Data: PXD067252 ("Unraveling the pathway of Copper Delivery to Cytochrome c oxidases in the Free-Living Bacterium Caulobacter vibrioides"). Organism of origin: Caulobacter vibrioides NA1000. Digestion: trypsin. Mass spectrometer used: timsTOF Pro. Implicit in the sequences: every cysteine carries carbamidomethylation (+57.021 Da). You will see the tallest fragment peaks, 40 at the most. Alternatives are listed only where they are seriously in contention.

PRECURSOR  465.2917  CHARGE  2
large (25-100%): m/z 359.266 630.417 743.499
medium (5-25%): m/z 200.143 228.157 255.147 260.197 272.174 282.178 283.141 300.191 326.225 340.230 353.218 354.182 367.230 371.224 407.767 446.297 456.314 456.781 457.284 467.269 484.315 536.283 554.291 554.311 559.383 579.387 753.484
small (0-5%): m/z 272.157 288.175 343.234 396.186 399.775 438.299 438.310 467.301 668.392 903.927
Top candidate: WLALSVIK, probability 99%
Theoretical neutral mass: 928.5746 Da
Precursor error: -6.2 ppm
Matched intensity: 58%
Source protein: FkbM methyltransferase family protein (CCNA_01165, A0A0H3C7G3)
Order not fixed by the main ion series: I7-K8
Fragment assignments:
* 260.197 = y2
* 272.174 = a2
* 282.178 = LSV-18 internal
* 300.191 = LSV internal
* 359.266 = y3
* 446.297 = y4
* 456.781 = prec-17^2+
* 457.284 = prec-17^2+ isotope
* 559.383 = y5
* 630.417 = y6
* 743.499 = y7